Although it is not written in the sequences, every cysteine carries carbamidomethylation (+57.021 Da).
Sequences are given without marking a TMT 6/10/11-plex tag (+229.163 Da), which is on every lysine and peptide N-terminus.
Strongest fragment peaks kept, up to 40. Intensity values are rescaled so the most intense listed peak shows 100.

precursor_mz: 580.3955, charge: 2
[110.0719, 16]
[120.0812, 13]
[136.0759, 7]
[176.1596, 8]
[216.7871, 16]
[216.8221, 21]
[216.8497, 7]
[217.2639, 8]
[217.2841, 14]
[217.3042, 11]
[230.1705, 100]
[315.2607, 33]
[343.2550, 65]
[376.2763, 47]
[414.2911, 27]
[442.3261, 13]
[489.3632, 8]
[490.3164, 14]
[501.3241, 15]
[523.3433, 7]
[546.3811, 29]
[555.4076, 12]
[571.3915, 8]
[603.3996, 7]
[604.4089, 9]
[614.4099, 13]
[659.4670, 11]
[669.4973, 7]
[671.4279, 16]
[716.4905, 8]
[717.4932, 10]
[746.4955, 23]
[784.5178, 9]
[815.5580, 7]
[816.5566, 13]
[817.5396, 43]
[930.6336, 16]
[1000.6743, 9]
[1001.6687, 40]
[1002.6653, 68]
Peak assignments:
ion	m/z
y1	376.2763
y2	489.3632
y3	546.3811
y4	659.4670
y5	746.4955
y6	817.5396
b1	343.2550
b2	414.2911
b3	501.3241
b4	614.4099
b5	671.4279
b6	784.5178
a1	315.2607
prec-18(2+)	571.3915
cleaved tag	230.1705
Suggested sequence: LASIGIK
P(correct): 0.60
Also possible: LASLGLK (prob. 0.30); LASLGIK (prob. 0.05)
Neutral mass: 1158.776 Da

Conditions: Species of origin: Rattus norvegicus. The sample: material: adenohypophysis; multiplexed conditions: negative control and GnRH (gonadorelin) treated. Proteins were digested with trypsin. The mass spectrometer used was Q Exactive HF, with HCD as the fragmentation method.